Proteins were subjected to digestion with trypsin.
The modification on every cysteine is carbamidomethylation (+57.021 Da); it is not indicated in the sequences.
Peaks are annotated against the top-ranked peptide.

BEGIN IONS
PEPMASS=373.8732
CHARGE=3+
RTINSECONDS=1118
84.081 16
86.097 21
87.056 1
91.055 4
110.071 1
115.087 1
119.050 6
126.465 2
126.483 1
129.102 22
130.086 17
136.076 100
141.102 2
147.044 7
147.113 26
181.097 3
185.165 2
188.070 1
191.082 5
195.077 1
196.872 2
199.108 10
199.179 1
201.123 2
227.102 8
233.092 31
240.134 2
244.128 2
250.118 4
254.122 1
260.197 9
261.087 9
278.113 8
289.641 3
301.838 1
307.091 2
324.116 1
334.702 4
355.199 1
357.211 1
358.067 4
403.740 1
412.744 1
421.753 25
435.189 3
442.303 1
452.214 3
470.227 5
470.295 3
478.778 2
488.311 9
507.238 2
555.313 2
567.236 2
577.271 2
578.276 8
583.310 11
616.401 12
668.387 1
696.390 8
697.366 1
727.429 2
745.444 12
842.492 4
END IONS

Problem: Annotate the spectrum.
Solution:
- y(1), 147.113
- y(2), 260.197
- y(4), 488.311
- y(5), 616.401
- y(6), 745.444
- y(7), 842.492
- y(7) 2+, 421.753
- y(8) 2+, 478.778
- b(2), 278.113
- y(1)-H2O, 129.102
- y(1)-NH3, 130.086
- y(4)-H2O, 470.295
- y(6)-H2O, 727.429
- y(7)-H2O 2+, 412.744
- b(2)-NH3, 261.087
- a(2), 250.118
- int(PE-CO), 199.108
- int(PE), 227.102
- int(KD), 244.128
- int(PEK), 355.199
- int(KDI), 357.211
- int(PEKD), 470.227
- int(PEKDI), 583.310
- int(PEKDII), 696.390
- immonium K-NH3, 84.081
- immonium L/I, 86.097
- immonium N, 87.056
- immonium Y, 136.076

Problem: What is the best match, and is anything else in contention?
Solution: YNPEKDIIK (99%)

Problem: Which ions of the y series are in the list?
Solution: y1, y2, y4, y5, y6, y7 and y8.

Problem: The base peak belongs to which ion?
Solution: The signal at m/z 136.076 corresponds to immonium Y, namely the immonium ion of tyrosine.

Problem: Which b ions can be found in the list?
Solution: b2.